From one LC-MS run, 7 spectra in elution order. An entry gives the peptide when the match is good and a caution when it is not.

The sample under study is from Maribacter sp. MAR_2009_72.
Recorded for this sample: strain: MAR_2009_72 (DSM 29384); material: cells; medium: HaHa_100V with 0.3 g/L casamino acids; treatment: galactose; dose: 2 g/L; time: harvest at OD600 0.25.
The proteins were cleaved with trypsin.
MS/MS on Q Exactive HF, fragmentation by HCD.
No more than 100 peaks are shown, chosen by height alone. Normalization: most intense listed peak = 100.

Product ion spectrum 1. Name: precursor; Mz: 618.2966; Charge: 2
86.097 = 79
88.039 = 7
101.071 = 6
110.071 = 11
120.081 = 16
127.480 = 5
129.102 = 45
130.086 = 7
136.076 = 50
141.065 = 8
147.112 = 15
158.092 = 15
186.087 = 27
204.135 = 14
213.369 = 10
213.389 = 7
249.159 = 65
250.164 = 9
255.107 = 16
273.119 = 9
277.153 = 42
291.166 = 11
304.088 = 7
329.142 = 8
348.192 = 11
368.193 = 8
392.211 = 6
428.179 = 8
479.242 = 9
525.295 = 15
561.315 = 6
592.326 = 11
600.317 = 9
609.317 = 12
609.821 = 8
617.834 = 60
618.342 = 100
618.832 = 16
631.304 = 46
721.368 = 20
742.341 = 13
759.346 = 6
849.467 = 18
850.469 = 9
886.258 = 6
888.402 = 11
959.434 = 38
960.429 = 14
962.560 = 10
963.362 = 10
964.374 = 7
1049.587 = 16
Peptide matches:
1. IYAEQPDNTKG [60%]
Precursor neutral mass: 1234.579 Da
Peak labels: 204.135 -> y2; 631.304 -> y6; 888.402 -> y8; 959.434 -> y9; 277.153 -> b2; 348.192 -> b3; 742.341 -> y7-17; 249.159 -> a2; 329.142 -> AEQ internal; 428.179 -> PDNT internal; 86.097 -> imm L/I; 88.039 -> imm D; 101.071 -> imm Q; 136.076 -> imm Y; 250.164 -> a2 M+1; 960.429 -> y9 M+1
Likely interfering peptide: NASLKEISTSGK (2+), giving 147.112 -> y1; 186.087 -> b2; 273.119 -> b3; 291.166 -> y3; 392.211 -> y4; 479.242 -> y5; 592.326 -> y6; 721.368 -> y7; 849.467 -> y8; 1049.587 -> y10

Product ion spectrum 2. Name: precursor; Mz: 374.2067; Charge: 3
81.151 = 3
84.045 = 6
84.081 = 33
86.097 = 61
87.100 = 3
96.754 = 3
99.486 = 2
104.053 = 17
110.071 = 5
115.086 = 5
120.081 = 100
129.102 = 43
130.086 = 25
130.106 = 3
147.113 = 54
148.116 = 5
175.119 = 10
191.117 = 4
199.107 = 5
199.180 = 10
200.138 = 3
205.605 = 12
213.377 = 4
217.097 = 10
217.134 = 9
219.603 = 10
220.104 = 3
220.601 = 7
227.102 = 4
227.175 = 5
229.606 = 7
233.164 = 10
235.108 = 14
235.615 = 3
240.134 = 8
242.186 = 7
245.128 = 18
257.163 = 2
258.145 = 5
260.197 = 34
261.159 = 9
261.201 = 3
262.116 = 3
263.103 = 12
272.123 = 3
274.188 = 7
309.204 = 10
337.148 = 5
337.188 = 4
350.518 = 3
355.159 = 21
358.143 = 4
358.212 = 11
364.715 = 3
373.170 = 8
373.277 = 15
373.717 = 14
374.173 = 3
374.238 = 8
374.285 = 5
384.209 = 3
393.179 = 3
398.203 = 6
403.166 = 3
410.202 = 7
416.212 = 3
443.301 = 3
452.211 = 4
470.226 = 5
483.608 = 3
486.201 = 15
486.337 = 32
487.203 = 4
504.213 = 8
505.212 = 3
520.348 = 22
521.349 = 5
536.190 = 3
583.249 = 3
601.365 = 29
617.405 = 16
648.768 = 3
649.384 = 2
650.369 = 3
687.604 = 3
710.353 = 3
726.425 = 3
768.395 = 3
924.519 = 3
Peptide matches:
1. EKDMPFILK [90%]
Modified residues: none
Bond coverage: 5 of 8
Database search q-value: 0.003
Precursor neutral mass: 1119.598 Da
Order not fixed by the main ion series: E1-K2, D3-M4, F6-I7
Peak labels: 147.113 -> y1; 260.197 -> y2; 520.348 -> y4; 617.405 -> y5; 309.204 -> y5(2+); 258.145 -> b2; 504.213 -> b4; 129.102 -> y1-18; 130.086 -> y1-17; 242.186 -> y2-18; 240.134 -> b2-18; 355.159 -> b3-18; 486.201 -> b4-18; 583.249 -> b5-18; 199.180 -> IL-28 internal; 217.134 -> PF-28 internal; 227.175 -> IL internal; 233.164 -> FI-28 internal; 245.128 -> PF internal; 261.159 -> FI internal; 358.212 -> PFI internal; 84.045 -> imm E-18; 84.081 -> imm K-17; 86.097 -> imm L/I; 104.053 -> imm M; 120.081 -> imm F; 87.100 -> imm L/I M+1; 130.106 -> y1-18 M+1; 148.116 -> y1 M+1; 261.201 -> y2 M+1; 487.203 -> b4-18 M+1; 505.212 -> b4 M+1; 521.349 -> y4 M+1

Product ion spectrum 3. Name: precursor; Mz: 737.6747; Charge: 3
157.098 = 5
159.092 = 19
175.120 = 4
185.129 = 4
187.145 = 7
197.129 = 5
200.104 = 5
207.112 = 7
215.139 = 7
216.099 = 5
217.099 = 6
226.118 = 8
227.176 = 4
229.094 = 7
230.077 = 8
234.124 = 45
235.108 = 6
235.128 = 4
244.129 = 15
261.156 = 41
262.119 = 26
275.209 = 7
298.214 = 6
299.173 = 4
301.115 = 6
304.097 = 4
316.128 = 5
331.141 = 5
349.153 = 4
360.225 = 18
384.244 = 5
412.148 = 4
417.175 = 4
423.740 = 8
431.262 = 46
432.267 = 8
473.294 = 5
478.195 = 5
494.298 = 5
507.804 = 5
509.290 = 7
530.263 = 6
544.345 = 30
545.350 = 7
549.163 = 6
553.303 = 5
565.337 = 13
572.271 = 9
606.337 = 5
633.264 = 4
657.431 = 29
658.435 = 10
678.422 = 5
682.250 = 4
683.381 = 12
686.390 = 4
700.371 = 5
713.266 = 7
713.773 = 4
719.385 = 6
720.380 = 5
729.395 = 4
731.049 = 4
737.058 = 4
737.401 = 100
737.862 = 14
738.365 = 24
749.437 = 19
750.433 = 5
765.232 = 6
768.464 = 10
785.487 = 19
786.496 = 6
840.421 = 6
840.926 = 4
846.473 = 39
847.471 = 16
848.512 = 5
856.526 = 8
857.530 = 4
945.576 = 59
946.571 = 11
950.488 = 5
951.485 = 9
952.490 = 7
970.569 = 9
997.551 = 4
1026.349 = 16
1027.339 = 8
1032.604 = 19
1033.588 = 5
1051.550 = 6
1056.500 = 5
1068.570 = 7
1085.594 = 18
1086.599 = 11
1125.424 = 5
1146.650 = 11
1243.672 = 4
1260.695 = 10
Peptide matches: not identified
Precursor neutral mass: 2210.002 Da
A peptide near this m/z would explain some peaks: ITNNSPVAIAYAIK (2+), giving 215.139 -> b2; 494.298 -> y4; 565.337 -> y5; 678.422 -> y6; 945.576 -> y9; 1032.604 -> y10; 1146.650 -> y11; 1260.695 -> y12

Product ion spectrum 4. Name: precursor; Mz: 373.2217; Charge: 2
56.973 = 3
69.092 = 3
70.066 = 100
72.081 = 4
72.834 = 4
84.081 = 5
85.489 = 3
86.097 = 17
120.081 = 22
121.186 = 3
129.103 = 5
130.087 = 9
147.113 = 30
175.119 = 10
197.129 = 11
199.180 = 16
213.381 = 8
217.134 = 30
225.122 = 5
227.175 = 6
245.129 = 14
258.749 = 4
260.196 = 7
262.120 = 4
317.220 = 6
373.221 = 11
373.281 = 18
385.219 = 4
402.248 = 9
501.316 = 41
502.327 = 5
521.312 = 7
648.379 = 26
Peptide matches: unknown
Precursor neutral mass: 744.429 Da

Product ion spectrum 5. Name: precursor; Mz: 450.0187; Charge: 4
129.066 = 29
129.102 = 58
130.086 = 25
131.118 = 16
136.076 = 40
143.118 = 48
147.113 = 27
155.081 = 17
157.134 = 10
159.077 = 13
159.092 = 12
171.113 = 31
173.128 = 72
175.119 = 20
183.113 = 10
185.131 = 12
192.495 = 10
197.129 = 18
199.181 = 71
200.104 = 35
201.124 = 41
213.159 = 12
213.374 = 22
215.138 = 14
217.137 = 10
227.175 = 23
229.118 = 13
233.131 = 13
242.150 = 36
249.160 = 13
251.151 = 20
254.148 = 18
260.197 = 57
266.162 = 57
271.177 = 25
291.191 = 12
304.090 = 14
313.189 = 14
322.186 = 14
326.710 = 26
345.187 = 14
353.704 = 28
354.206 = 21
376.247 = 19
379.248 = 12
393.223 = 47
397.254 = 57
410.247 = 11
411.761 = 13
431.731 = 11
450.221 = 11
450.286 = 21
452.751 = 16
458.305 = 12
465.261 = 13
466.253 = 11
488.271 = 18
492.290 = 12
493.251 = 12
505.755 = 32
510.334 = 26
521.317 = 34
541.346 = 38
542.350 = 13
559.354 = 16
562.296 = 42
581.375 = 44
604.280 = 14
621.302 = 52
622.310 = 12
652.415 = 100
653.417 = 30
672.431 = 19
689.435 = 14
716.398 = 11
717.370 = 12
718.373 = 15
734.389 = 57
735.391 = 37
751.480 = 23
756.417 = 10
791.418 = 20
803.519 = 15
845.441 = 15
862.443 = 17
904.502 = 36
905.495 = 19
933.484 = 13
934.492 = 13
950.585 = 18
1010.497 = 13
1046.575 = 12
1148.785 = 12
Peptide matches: unassigned
Precursor neutral mass: 1796.046 Da

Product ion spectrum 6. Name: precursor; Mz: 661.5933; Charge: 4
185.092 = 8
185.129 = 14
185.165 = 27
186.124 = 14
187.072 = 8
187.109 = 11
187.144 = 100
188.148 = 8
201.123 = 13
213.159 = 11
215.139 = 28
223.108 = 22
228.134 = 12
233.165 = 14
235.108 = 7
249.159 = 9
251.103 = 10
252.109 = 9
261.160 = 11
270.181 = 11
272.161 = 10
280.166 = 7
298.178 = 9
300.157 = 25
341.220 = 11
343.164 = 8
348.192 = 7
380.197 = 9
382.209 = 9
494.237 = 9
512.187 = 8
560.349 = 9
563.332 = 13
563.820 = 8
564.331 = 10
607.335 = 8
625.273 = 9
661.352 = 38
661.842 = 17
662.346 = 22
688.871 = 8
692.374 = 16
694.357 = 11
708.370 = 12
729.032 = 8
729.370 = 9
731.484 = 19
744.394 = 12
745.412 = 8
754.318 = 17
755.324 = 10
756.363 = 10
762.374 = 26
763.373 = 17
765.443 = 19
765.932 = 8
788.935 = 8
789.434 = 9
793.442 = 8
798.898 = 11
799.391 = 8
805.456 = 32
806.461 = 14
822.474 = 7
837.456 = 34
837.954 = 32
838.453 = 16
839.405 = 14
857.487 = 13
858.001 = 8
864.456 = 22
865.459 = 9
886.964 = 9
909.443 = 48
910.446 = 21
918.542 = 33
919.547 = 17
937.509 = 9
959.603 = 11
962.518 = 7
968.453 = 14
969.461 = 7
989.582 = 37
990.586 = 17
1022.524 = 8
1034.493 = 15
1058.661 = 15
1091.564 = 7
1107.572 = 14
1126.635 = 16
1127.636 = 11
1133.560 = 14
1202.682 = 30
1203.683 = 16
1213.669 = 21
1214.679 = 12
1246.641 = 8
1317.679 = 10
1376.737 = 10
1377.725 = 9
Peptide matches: not identified
Precursor neutral mass: 2642.344 Da

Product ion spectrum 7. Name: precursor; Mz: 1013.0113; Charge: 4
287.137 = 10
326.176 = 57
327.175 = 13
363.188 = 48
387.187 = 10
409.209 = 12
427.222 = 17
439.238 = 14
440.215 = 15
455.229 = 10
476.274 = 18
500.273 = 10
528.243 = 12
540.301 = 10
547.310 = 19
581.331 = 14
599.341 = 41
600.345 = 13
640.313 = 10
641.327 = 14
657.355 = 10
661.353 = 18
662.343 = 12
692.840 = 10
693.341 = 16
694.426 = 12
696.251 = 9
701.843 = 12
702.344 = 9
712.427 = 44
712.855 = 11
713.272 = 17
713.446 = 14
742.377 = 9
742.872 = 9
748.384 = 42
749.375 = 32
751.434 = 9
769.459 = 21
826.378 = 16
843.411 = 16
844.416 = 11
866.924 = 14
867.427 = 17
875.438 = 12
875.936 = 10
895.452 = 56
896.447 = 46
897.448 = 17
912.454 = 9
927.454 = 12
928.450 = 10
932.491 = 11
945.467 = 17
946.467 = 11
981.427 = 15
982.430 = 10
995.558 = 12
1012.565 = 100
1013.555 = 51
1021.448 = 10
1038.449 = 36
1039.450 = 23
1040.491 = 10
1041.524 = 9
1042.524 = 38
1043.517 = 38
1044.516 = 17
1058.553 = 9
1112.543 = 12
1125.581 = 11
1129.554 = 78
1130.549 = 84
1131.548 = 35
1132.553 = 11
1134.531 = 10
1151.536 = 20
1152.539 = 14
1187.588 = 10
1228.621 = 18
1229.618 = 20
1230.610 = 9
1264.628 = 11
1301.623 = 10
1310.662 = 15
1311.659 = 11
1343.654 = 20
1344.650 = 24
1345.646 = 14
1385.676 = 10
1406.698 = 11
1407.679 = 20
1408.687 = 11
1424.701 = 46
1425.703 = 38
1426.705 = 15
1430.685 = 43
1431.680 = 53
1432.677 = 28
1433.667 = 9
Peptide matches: no confident match
Precursor neutral mass: 4048.016 Da